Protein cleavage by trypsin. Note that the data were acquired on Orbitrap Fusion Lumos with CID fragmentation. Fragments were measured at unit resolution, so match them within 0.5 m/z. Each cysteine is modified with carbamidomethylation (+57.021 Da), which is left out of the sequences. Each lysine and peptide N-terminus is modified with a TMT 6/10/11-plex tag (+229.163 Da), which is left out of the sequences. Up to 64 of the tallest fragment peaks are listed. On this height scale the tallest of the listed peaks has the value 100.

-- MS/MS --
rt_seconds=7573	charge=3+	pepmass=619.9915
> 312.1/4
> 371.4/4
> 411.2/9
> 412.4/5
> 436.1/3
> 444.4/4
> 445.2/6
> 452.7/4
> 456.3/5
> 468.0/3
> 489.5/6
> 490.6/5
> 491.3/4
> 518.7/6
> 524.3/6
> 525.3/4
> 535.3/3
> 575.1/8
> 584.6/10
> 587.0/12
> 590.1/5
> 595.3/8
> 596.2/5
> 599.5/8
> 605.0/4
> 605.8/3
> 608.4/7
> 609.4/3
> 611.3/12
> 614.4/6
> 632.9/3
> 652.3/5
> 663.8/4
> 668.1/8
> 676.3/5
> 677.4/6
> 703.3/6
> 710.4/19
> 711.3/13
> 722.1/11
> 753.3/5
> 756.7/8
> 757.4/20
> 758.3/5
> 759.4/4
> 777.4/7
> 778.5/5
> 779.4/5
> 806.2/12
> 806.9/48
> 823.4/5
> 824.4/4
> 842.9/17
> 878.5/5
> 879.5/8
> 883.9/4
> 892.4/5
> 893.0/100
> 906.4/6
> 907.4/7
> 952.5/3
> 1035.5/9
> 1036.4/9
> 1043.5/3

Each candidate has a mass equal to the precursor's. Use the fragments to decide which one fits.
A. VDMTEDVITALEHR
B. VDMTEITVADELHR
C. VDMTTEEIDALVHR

It is C, VDMTTEEIDALVHR. b and y ions with a match: 4 for A, 4 for B and 14 for C.

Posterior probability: 99%
Interpreted peaks:
710.4 y6
1035.5 b7
411.2 y3
595.3 y5
575.1 b3 or b8 2+
668.1 b10 2+
777.4 b5
906.4 b6
524.3 y4
676.3 b4
823.4 y7
312.1 y2
952.5 y8